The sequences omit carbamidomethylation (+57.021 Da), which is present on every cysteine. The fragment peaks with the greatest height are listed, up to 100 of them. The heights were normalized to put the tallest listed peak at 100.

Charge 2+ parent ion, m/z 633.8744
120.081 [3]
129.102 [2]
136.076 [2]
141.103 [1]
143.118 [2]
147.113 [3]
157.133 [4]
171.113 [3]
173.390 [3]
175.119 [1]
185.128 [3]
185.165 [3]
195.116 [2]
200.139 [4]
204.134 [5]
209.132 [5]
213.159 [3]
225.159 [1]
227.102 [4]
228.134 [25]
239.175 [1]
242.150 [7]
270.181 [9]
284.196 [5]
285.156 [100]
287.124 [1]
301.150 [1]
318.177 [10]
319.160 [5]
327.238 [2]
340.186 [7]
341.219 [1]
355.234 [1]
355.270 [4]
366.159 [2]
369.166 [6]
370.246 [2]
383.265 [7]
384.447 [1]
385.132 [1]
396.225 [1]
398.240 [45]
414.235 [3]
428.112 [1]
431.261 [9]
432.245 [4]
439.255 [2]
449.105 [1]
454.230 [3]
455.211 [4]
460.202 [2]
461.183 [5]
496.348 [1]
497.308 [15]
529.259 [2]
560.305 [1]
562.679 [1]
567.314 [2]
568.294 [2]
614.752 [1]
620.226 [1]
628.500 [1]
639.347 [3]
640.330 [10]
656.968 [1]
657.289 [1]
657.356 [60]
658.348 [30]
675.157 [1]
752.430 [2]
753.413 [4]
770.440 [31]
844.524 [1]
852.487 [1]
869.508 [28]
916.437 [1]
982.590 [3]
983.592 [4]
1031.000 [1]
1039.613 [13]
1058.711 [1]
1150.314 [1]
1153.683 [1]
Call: (carb)-AIGLVIPELNGK
How sure: 90%
Alternative assignments: none close
PTMs: carbamylation on the N-terminus
Elemental formula: C57H99N15O17
Calculated monoisotopic mass: 1265.7343 Da
Precursor mass error: -0.1 ppm
Backbone bonds with an ion: 10 of 11
Observed mass: 1265.734 Da
Fragment assignments: y1-18 129.10 | int. IG-28 143.12 | y1 147.11 | int. IG 171.11 | int. LV-28 185.17 | a2 200.14 | y2 204.13 | int. LV 213.16 | int. PE 227.10 | b2 228.13 | int. GLV 270.18 | int. IGL 284.20 | b3 285.16 | y3-17 301.15 | y3 318.18 | int. IPE 340.19 | a4 370.25 | int. IGLV 383.27 | b4 398.24 | y4-17 414.24 | y4 431.26 | int. VIPE 439.26 | int. PELN 454.23 | b5 497.31 | y5 560.31 | y6-18 639.35 | y6-17 640.33 | y6 657.36 | y7-18 752.43 | y7-17 753.41 | y7 770.44 | y8-17 852.49 | y8 869.51 | y9 982.59 | y9 13C 983.59 | y10 1039.61

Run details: Sample conditions: organism: human gut microbiota; material: fecal microbes (stool). Proteolytic enzyme: trypsin. Setup: Orbitrap Fusion, HCD.